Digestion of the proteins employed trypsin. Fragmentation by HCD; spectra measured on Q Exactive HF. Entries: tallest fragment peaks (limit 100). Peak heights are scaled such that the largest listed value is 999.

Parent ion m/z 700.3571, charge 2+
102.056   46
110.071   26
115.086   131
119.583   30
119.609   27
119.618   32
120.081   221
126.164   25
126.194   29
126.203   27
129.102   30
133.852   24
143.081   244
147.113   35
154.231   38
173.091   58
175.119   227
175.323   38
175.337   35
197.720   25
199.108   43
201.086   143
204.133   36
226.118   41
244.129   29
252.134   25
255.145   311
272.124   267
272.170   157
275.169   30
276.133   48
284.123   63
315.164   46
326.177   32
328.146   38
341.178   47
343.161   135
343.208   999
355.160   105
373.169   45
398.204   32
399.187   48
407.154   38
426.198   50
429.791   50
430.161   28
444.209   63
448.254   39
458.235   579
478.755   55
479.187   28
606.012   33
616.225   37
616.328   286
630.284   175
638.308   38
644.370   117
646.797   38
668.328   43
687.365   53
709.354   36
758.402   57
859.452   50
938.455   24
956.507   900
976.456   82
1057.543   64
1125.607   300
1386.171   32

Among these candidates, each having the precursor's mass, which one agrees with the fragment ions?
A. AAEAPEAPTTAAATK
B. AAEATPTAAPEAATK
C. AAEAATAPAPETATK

B, AAEATPTAAPEAATK. Number of matched b and y ions: 5 for A, 12 for B and 5 for C.

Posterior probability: 0.99
Fragment annotation:
102.06	imm. E
115.09	a2
129.10	y1-H2O
143.08	b2
147.11	y1
244.13	a3
272.12	b3
315.16	a4
343.16	b4
373.17	int. AEAT
399.19	int. EATP
426.20	b5-H2O
444.21	b5
478.76	y10^2
616.33	y6
687.37	y7
758.40	y8
859.45	y9
956.51	y10
1057.54	y11